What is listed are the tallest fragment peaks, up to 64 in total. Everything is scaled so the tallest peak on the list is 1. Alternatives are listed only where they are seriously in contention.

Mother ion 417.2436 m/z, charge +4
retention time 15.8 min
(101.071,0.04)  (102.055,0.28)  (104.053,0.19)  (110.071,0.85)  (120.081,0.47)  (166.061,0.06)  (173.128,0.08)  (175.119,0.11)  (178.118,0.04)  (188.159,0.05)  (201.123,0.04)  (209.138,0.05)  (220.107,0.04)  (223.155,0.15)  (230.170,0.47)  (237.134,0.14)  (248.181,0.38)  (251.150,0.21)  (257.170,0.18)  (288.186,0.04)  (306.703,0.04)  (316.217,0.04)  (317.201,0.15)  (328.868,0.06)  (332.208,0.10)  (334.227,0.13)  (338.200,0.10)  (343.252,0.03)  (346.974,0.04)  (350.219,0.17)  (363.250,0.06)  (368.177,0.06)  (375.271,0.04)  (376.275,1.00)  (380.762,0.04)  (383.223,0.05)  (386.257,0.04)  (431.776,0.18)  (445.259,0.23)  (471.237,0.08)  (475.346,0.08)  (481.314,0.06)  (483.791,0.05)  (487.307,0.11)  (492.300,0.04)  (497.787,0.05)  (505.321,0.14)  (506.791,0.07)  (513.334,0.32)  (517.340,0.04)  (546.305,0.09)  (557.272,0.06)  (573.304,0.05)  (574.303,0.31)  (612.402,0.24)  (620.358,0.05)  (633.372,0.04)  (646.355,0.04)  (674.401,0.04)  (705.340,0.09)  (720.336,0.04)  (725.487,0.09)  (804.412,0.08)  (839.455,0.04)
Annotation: 376.275 is y1 +K(+229.16), 513.334 is y2 +H, 257.170 is y2^2, 612.402 is y3 +V, 306.703 is y3^2, 725.487 is y4 +L, 363.250 is y4^2, 431.776 is y5^2 +H, 288.186 is y5^3, 481.314 is y6^2 +V, 317.201 is b1 +(+229.16)-S, 445.259 is b2 +Q, 574.303 is b3 +E, 705.340 is b4 +M, 804.412 is b5 +V, 471.237 is b6^2 +H, 557.272 is b3-NH3, 546.305 is a3, 209.138 is internal-VH-CO, 223.155 is internal-HL-CO, 237.134 is internal-VH, 251.150 is internal-HL, 350.219 is internal-VHL, 368.177 is internal-MVH, 101.071 is Q immonium, 102.055 is E immonium, 104.053 is M immonium, 110.071 is H immonium, 230.170 is tag ion
Assignment: (+229.16)-SQEMVHLVHK(+229.16) (0.99)
Mods: a TMT 6/10/11-plex tag on the N-terminus and a TMT 6/10/11-plex tag on K10
Formula: C68[13C]8H126N18[15N]2O19S
Matched intensity: 68%
Precursor neutral mass: 1664.945 Da
Stretches of unproven order: none

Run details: Organism: Gallus gallus. Recorded for this sample: strain: specific-pathogen-free chicken; material: bursa of Fabricius; fraction: 5. The proteins had been digested by trypsin. Note that the data were acquired on Q Exactive Plus with HCD fragmentation.